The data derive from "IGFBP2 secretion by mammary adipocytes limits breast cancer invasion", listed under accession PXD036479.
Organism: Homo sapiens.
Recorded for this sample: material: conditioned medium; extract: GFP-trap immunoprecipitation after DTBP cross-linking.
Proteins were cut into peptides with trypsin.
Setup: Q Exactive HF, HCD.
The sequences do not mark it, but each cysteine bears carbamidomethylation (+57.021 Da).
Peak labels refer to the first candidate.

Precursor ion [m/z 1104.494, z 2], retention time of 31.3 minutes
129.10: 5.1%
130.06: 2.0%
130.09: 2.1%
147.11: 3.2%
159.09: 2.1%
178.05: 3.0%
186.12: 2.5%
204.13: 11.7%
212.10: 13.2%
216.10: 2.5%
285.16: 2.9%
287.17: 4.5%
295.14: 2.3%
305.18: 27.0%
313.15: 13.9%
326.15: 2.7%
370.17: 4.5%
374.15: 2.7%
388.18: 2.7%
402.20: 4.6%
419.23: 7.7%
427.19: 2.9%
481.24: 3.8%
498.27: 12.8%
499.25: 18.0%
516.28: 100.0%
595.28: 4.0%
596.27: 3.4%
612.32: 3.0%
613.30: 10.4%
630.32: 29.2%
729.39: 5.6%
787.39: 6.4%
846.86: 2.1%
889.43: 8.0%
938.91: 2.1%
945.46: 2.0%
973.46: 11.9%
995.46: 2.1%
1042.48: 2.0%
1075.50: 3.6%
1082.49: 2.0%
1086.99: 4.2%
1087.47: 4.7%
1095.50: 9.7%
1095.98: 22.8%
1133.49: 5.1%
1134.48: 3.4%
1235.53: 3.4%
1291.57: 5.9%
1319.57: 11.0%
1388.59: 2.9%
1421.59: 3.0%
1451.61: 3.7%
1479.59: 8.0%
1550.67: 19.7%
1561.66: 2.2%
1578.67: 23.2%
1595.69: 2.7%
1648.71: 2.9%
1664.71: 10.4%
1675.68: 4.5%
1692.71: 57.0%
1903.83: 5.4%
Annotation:
y1-H2O 129.10
y1-NH3 130.09
y1 147.11
Imm-W 159.09
y2-H2O 186.12
y2 204.13
NP internal 212.10
NT internal 216.10
LNG internal 285.16
y3-H2O 287.17
PNT-H2O internal 295.14
y3 305.18
PNT internal 313.15
NPN internal 326.15
PNTG internal 370.17
CVN internal 374.15
y4-NH3 402.20
y4 419.23
NPNT internal 427.19
y5-H2O 498.27
y5-NH3 499.25
y5 516.28
y6-H2O 612.32
y6-NH3 613.30
y6 630.32
y7 729.39
b7 787.39
b14++ 846.86
y8 889.43
y16++ 938.91
a9 945.46
b9 973.46
y17++ 995.46
y9 1075.50
prec-H2O++ 1095.50
prec-NH3++ 1095.98
b10 1133.49
y10 1235.53
a11 1291.57
b11 1319.57
y12 1421.59
b12 1479.59
a13 1550.67
b13 1578.67
a14 1664.71
b14-NH3 1675.68
b14 1692.71
Proposed sequence: MSLNGQRGECWCVNPNTGK
Confidence: 99%
Modifications: only the fixed ones; Elemental formula: C89H142N30O30S3; Calculated mass: 2206.9670 Da; Matched intensity: 90%; Bonds covered: 13 of 18; Neutral mass: 2206.973 Da